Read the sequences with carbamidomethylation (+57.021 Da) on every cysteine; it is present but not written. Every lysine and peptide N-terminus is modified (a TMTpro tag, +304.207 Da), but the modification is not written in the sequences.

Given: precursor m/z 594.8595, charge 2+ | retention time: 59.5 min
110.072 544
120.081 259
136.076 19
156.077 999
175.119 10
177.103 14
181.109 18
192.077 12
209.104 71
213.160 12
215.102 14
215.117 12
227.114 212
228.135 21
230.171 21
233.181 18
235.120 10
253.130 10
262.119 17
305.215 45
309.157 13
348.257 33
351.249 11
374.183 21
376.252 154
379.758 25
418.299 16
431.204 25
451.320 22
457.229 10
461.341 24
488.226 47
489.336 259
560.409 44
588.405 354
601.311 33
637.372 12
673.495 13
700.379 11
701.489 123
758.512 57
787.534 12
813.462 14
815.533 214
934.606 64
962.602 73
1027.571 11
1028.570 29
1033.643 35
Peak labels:
156.08: y1
227.11: y2
374.18: y3
431.20: y4
488.23: y5
601.31: y6
700.38: y7
813.46: y8
376.25: b1
489.34: b2
588.41: b3
701.49: b4
758.51: b5
815.53: b6
962.60: b7
1033.64: b8
209.10: y2-H2O
348.26: a1
461.34: a2
560.41: a3
673.50: a4
787.53: a6
934.61: a7
213.16: int LV
228.14: int LGG
262.12: int GGF
110.07: Imm-H
120.08: Imm-F
305.22: whole tag
ID: ALVLGGFAH
Est. probability: 0.99
Lower-ranked matches: none found
Modifications: only the fixed ones; Molecular formula: C50[13C]7H90N12[15N]2O13; Theoretical neutral mass: 1187.6987 Da; Precursor mass error: +4.8 ppm; Share of listed intensity explained: 93%; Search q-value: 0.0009; Source protein: Exportin-4 (XPO4, Q9C0E2); Position in protein: 754-762; Neutral mass: 1187.704 Da; Order taken from the database: none

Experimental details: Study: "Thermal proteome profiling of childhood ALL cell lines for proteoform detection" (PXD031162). Organism: Homo sapiens. Protein cleavage by trypsin. Which instrument and fragmentation? Q Exactive HF and HCD.